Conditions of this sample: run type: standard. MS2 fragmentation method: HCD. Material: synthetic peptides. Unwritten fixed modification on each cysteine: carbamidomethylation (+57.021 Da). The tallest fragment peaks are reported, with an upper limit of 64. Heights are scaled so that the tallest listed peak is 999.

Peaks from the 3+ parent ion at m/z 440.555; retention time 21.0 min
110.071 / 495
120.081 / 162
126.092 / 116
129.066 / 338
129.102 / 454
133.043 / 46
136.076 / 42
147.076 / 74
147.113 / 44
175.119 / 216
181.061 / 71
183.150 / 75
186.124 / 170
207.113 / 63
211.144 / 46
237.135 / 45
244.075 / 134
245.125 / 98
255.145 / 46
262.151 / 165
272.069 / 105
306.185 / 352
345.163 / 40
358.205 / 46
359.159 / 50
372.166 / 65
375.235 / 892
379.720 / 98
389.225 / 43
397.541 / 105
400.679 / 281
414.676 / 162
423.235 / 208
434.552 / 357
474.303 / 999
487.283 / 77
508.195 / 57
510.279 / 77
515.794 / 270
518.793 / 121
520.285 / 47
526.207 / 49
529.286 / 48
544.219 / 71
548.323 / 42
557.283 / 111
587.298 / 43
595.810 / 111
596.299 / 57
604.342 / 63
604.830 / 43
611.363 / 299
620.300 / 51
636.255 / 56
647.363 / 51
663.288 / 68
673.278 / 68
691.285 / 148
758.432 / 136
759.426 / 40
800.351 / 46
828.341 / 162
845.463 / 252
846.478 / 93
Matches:
1. ECGKSFHVLSR | almost certain, 99%
Calculated monoisotopic mass: 1318.6452 Da | Share of listed intensity explained: 67% | Backbone bonds with an ion: 10 of 10 | Neutral mass: 1318.643 Da | Residues the ladder does not order: none
Peak assignments: imm(H) (110.071), imm(F) (120.081), imm(C(cam)) (133.043), y1 (175.119), int(GK) (186.124), int(HV) (237.135), y2-NH3 (245.125), y2 (262.151), b2-H2O (272.069), y5²⁺ (306.185), y3-NH3 (358.205), int(SFH) (372.166), y3 (375.235), y6²⁺ (379.720), y10³⁺ (397.541), b7-H2O²⁺ (414.676), y7²⁺ (423.235), precursor-H2O³⁺ (434.552), y4 (474.303), y8²⁺ (487.283), y9²⁺ (515.794), b5-H2O (544.219), y10-NH3²⁺ (587.298), y10²⁺ (595.810), y5 (611.363), b6-H2O (691.285), y6 (758.432), b7-H2O (828.341), y7 (845.463)